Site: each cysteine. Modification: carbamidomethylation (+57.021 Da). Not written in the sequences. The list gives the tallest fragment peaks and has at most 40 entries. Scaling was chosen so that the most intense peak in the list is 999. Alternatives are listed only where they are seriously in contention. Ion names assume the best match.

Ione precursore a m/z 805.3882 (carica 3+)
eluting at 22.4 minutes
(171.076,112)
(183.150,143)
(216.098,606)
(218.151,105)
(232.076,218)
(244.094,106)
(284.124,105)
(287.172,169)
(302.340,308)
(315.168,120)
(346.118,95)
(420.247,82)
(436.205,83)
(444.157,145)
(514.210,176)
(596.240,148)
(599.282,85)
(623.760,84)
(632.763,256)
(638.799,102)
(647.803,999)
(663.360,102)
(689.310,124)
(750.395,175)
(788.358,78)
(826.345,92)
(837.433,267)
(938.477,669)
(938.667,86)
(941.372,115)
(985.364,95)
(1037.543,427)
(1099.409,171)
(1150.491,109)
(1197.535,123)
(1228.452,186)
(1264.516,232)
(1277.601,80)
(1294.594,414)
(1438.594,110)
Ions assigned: 244.09 is b3-H2O | 420.25 is y4 | 623.76 is b12-H2O++ | 632.76 is b12++ | 663.36 is y7 | 689.31 is b13++ | 750.40 is y8 | 837.43 is y9 | 938.48 is y10 | 1037.54 is y11 | 1150.49 is b11 | 1264.52 is b12
What it could be:
#1 SSSATTNKEDENIVTSSAATTATK (90%)
Precursor mass error: -1.2 ppm
Backbone bonds with an ion: 8 of 23
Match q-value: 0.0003

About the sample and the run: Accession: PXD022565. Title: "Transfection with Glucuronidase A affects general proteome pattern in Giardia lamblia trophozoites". Taxon: Giardia duodenalis assemblage B. Sample details: strain: WBC6; material: trophozoites; genotype: wild type (untransfected); medium: modified TYI-S-33. Peptides were generated by digestion with trypsin. Instrument = Q Exactive HF; fragmentation = HCD.